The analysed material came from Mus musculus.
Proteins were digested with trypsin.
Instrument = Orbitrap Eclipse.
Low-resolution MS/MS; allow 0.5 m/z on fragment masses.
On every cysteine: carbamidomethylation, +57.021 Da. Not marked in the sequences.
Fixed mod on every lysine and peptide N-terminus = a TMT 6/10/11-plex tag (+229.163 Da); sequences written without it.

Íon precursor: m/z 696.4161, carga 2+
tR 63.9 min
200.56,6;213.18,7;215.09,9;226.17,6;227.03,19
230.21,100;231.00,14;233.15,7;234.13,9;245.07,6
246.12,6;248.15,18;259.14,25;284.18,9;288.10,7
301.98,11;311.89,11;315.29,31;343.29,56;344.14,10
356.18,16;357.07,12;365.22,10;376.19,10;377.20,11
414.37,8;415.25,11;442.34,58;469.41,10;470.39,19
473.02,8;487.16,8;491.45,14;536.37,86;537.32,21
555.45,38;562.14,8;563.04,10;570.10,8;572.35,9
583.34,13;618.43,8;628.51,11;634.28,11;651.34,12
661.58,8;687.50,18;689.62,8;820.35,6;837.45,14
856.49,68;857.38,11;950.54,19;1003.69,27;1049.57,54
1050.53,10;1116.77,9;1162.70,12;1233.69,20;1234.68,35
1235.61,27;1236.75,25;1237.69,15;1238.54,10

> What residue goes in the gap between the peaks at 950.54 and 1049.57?
The step is 99.03; valine (V) has residue mass 99.07 and matches it.

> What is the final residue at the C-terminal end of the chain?
Arginine, symbol R.

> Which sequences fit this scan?
IVIWDFLTR (99%)

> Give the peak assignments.
259.14 -> y(2)-NH3 | 315.29 -> a(1) | 343.29 -> b(1) | 414.37 -> a(2) | 442.34 -> b(2) | 536.37 -> y(4) | 537.32 -> y(4) M+1 | 555.45 -> b(3) | 651.34 -> y(5) | 687.50 -> precursor-H2O++ | 820.35 -> y(6)-NH3 | 837.45 -> y(6) | 856.49 -> b(5) | 857.38 -> b(5) M+1 | 950.54 -> y(7) | 1003.69 -> b(6) | 1049.57 -> y(8) | 1050.53 -> y(8) M+1 | 1116.77 -> b(7)

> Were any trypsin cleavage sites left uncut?
None present.

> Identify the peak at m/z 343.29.
The ion b(1) gives the peak at m/z 343.29; it corresponds to the first residue (I), charge 1+.